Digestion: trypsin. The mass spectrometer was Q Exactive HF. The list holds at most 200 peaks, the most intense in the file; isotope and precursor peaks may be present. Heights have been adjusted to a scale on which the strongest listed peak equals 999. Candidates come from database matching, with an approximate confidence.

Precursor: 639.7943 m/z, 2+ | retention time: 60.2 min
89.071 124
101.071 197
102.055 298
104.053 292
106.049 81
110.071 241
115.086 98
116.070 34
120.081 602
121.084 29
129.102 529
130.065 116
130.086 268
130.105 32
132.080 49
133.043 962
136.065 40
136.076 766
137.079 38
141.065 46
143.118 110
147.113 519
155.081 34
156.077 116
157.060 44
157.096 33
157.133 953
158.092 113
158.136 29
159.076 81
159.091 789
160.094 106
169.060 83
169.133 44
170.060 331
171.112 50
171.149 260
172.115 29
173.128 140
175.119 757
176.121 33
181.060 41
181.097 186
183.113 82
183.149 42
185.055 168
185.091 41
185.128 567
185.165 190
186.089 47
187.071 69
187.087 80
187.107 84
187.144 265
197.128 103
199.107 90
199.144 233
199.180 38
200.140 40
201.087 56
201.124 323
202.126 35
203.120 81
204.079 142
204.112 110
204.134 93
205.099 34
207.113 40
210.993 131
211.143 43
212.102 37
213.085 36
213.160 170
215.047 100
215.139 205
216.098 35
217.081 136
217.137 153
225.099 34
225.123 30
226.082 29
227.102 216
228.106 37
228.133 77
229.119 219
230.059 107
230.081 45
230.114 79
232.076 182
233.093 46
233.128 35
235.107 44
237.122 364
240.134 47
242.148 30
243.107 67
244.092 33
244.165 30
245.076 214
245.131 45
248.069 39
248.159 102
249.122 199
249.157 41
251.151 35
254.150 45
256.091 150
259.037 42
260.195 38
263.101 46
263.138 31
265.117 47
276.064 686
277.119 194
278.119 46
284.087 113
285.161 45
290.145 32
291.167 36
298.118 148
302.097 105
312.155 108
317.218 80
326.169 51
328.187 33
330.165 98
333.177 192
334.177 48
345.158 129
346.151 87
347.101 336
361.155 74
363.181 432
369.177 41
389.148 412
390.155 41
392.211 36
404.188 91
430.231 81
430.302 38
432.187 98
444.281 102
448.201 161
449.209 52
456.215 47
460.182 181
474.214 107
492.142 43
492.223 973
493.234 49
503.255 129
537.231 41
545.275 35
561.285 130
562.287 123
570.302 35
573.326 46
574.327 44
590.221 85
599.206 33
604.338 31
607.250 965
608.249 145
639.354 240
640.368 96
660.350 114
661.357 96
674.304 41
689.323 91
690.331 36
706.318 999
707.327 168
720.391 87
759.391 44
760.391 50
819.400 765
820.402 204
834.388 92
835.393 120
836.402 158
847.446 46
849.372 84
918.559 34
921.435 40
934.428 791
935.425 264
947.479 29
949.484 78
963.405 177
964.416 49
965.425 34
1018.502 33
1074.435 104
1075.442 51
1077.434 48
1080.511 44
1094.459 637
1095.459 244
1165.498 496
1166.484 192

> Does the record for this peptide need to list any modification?
Yes, carbamidomethylation on C3.

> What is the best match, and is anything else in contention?
IAC[+57.0215]DLVDEGMR
Probability: 99%

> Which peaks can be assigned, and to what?
* 175.119 = y1+
* 363.181 = y3+
* 492.223 = y4+
* 607.250 = y5+
* 706.318 = y6+
* 819.400 = y7+
* 934.428 = y8+
* 1094.459 = y9+
* 1165.498 = y10+
* 185.128 = b2+
* 345.158 = b3+
* 460.182 = b4+
* 158.092 = y1-NH3+
* 346.151 = y3-NH3+
* 474.214 = y4-H2O+
* 590.221 = y5-NH3+
* 1077.434 = y9-NH3+
* 157.133 = a2+
* 432.187 = a4+
* 284.087 = DEG-H2O internal
* 302.097 = DEG internal
* 328.187 = DLV internal
* 347.101 = AC[+57.0215]D internal
* 389.148 = C[+57.0215]DL internal
* 102.055 = Imm-E
* 104.053 = Imm-M
* 133.043 = Imm-C(cam)
* 158.136 = a2+ M+1
* 176.121 = y1+ M+1
* 390.155 = C[+57.0215]DL internal M+1
* 608.249 = y5+ M+1
* 707.327 = y6+ M+1
* 820.402 = y7+ M+1
* 935.425 = y8+ M+1
* 1095.459 = y9+ M+1

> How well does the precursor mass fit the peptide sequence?
Calculated m/z 639.7945 implies an error of -0.3 ppm.

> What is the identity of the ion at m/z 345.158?
The ion at m/z 345.158 is b3+, corresponding to the first 3 residues (IAC), charge 1+.

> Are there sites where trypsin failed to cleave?
No missed sites.

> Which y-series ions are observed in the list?
y1, y3, y4, y5, y6, y7, y8, y9 and y10.